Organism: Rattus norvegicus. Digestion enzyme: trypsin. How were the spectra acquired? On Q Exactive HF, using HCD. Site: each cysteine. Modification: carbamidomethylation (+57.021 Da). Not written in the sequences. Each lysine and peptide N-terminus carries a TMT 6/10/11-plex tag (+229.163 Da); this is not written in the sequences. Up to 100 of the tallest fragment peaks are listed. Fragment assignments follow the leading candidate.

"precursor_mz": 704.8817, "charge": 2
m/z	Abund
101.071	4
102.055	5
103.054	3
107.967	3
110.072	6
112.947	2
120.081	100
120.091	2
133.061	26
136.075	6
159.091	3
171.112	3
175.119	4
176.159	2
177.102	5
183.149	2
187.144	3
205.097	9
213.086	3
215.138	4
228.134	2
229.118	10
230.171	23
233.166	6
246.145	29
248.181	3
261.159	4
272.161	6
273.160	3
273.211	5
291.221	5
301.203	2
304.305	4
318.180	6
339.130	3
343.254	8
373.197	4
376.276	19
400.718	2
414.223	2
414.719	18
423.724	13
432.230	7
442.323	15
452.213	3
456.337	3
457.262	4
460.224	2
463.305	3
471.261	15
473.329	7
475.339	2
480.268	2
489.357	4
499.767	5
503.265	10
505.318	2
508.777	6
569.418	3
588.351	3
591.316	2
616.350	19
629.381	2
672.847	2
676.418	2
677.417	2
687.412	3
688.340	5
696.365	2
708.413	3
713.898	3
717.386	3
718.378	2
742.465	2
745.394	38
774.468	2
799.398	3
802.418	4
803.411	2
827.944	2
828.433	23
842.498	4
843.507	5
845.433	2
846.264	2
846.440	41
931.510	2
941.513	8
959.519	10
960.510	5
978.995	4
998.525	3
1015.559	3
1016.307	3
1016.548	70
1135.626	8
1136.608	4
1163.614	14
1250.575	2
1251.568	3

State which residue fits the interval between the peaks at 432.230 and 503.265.
Gap 71.035: alanine (A), residue mass 71.037.

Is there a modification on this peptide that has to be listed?
Negative.

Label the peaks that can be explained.
102.055 E immonium
120.081 F immonium
133.061 y1
171.112 LG internal
177.102 GF-CO internal
187.144 TL-CO internal
205.097 GF internal
215.138 TL internal
228.134 y2-H2O
229.118 y2-NH3
230.171 tag ion
233.166 FL-CO internal
246.145 y2
261.159 FL internal
272.161 TLG internal
318.180 LGF internal
414.223 b2-H2O
432.230 b2
503.265 b3
616.350 b4
696.365 parent-NH3++
745.394 b5
828.433 b6-H2O
846.440 b6
941.513 b7-H2O
959.519 b7
960.510 y9-NH3
998.525 b8-H2O
1016.548 b8
1135.626 a9
1163.614 b9

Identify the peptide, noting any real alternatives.
SDALETLGFLN
Reliability: almost certain

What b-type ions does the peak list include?
b2, b3, b4, b5, b6, b7, b8 and b9.

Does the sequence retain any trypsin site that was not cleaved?
No.

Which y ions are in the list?
y1 and y2.